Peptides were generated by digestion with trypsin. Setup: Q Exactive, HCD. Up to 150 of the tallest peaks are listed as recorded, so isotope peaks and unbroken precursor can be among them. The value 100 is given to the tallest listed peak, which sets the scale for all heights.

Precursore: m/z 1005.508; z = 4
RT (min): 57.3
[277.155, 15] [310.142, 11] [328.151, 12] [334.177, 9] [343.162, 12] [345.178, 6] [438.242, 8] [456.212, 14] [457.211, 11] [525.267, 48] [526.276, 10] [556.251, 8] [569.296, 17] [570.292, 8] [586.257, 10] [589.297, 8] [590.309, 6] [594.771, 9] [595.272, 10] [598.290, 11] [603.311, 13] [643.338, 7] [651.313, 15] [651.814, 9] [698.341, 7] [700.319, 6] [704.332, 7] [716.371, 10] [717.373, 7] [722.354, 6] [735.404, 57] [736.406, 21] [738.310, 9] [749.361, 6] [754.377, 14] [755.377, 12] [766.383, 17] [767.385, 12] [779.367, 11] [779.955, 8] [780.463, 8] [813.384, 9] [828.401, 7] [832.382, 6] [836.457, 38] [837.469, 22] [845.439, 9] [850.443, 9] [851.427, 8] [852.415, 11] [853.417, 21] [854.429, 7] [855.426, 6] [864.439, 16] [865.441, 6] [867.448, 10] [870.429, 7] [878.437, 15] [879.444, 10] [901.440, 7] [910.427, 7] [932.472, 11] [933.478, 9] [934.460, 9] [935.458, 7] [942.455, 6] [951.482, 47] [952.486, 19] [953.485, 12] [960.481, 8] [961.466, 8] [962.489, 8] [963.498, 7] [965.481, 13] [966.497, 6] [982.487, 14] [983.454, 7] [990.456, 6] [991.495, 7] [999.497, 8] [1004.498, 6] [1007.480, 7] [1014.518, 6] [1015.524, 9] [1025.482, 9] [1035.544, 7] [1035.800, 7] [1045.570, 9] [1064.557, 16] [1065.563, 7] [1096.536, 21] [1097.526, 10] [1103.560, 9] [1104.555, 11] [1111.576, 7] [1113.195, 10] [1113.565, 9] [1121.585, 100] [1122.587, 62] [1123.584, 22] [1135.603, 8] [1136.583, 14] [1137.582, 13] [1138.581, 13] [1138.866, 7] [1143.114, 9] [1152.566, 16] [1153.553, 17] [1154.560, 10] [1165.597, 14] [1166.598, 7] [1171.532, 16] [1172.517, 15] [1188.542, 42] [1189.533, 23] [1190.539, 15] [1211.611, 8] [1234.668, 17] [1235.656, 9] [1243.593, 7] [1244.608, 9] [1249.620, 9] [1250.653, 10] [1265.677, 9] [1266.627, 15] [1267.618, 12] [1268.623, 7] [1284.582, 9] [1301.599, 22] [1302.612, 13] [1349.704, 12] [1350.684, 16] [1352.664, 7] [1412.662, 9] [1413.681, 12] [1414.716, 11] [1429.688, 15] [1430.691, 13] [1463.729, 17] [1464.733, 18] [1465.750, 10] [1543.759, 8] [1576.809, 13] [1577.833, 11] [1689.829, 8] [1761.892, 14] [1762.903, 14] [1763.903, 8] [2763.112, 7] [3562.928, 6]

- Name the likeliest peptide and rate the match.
  YIGYTTNFNNIQIFPETQLGQLNDIGLDTPISYQK
How sure: 0.99

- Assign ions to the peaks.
  438.242 (y3) | 525.267 (y4) | 735.404 (y6) | 836.457 (y7) | 951.482 (y8) | 1064.557 (y9) | 1121.585 (y10) | 1234.668 (y11) | 1349.704 (y12) | 1463.729 (y13) | 1576.809 (y14) | 1761.892 (y16) | 1165.597 (y21^2) | 277.155 (b2) | 334.177 (b3) | 598.290 (b5) | 813.384 (b7) | 1188.542 (b10) | 1301.599 (b11) | 1429.688 (b12) | 1689.829 (b14) | 934.460 (y8-NH3) | 1103.560 (y10-H2O) | 1104.555 (y10-NH3) | 1350.684 (y24-H2O^2) | 1464.733 (y26-NH3^2) | 942.455 (b8-H2O) | 1284.582 (b11-NH3) | 1412.662 (b12-NH3) | 570.292 (a5) | 310.142 (internal PET-H2O) | 328.151 (internal PET) | 343.162 (internal LND) | 456.212 (internal PETQ) | 569.296 (internal PETQL) | 589.297 (internal PISYQ) | 736.406 (y6 isotope) | 935.458 (y8-NH3 isotope) | 952.486 (y8 isotope) | 953.485 (y8 2nd isotope) | 1065.563 (y9 isotope) | 1122.587 (y10 isotope) | 1123.584 (y10 2nd isotope) | 1302.612 (b11 isotope) | 1430.691 (b12 isotope) | 1762.903 (y16 isotope) | 1763.903 (y16 2nd isotope)

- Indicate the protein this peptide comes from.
  GH20802p (Dmel\CG2233, Q9W3L4), residues 164 to 198.

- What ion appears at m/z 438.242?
  The signal at m/z 438.242 corresponds to y3, namely the last 3 residues (YQK), charge 1+.